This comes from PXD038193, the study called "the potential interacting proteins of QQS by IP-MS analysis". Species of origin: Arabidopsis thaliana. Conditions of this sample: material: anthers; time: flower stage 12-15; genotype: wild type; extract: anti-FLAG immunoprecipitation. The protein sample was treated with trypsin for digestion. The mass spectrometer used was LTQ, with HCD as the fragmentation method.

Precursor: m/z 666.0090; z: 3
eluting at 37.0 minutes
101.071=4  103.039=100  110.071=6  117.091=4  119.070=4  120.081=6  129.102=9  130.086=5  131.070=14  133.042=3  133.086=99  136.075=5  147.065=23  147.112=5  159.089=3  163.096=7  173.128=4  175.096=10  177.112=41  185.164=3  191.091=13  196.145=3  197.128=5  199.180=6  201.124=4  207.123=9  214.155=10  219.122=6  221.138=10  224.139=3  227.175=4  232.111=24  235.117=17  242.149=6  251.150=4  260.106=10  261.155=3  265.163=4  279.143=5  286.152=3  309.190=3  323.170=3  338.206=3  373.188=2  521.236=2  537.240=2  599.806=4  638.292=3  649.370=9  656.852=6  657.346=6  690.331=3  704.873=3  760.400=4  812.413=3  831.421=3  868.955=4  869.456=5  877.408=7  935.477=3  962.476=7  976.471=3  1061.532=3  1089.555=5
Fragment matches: a2 = 232.111; b2 = 260.106; y9 = 962.476; imm(H) = 110.071; y16^2 13C = 869.456; y16^2 = 868.955; y7 = 760.400; y11^2 = 599.806; imm(Q) = 101.071; y13^2 = 704.873; b8 = 935.477; a1 = 133.042; y10 = 1061.532; y15^2 = 812.413; y8 = 831.421; b3 = 373.188
What it could be:
1. C(cam)VLSQPIHVMAGQEITGR 0.90
Mods: carbamidomethylation on C1 | Error: +1.1 ppm | Intensity explained: 14% | Stretches of unproven order: C1-V2, S4-Q5, P6-I7, G12-R18
Probable second peptide in the scan: QILVDLQMENK (2+, m/z 665.86): y1 = 147.112; b2 = 242.149; y2 = 261.155; y4 = 521.236; y7 = 877.408; y8 = 976.471; y9 = 1089.555